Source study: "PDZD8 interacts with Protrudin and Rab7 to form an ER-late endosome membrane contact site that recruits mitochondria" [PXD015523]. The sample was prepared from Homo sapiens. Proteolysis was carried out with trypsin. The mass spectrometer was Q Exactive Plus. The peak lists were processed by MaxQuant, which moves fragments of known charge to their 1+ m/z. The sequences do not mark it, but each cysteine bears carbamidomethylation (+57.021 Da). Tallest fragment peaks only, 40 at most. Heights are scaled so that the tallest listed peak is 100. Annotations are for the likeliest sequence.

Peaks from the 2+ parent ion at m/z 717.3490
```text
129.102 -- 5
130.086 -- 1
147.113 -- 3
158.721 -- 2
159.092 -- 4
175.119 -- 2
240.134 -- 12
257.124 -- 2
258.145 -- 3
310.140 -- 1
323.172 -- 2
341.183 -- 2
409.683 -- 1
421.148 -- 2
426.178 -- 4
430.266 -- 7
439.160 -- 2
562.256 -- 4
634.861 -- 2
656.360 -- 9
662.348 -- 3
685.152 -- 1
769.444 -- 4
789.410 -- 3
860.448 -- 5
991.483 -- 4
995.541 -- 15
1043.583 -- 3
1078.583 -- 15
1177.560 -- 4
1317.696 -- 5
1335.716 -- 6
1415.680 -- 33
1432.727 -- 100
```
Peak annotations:
147.113: y1
789.410: y7
860.448: y8
991.483: y9
1177.560: y10
257.124: b2
129.102: y1-H2O
130.086: y1-NH3
426.178: b3-NH3
159.092: imm. W
Proposed sequence: QQWMANQSEALK (prob. 90%)
Modifications: none; Error: +4.6 ppm; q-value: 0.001; Protein's organism: Homo sapiens; Observed mass: 1432.683 Da